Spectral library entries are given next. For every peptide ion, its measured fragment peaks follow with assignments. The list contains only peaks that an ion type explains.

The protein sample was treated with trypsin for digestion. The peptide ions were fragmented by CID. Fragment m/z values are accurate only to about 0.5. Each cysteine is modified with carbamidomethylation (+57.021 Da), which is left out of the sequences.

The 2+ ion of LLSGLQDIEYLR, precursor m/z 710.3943
```text
• m=701.47;h=100.0 prec-H2O^2
• m=808.29;h=56.1 y6
• m=1193.38;h=51.3 y10
• m=597.17;h=49.7 y10^2
• m=580.28;h=48.2 y4
• m=936.32;h=36.8 y7
• m=653.99;h=32.5 y11^2
• m=1194.57;h=32.3 y10+i
• m=937.39;h=22.1 y7+i
```
Confidence in the match: 0.99